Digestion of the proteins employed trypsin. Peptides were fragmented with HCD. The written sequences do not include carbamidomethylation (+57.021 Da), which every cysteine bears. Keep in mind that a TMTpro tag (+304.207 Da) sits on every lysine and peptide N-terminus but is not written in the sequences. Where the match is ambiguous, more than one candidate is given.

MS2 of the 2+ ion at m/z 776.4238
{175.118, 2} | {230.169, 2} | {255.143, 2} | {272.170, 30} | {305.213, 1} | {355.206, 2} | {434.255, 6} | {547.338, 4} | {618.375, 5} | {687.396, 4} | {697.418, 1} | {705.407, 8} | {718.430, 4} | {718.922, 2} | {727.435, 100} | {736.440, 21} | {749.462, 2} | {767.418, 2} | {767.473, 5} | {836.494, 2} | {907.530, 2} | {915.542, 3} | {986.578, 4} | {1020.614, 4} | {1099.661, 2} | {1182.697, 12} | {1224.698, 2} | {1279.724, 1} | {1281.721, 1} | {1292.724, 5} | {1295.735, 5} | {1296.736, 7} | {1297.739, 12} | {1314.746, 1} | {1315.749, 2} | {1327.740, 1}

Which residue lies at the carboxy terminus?
Arginine (R)

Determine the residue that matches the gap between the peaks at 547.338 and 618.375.
The spacing comes out at 71.037. That corresponds to alanine (A), residue mass 71.037.

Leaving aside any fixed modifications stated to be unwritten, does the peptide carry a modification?
Yes. Modification entry: phosphorylation on T9.

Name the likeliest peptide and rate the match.
ELASPLALT[+79.9663]PR, probability 0.99

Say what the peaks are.
175.118	y1
255.143	y2-NH3
272.170	y2
305.213	cleaved tag
355.206	y3-H3PO4
434.255	b1
547.338	b2
618.375	b3
687.396	b4-H2O
705.407	b4
727.435	precursor-H3PO4++
749.462	y7-H3PO4
767.418	precursor-H2O++
836.494	y8-H3PO4
907.530	y9-H3PO4
915.542	b6
986.578	b7
1020.614	y10-H3PO4
1099.661	b8
1182.697	b9-H3PO4

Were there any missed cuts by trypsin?
No.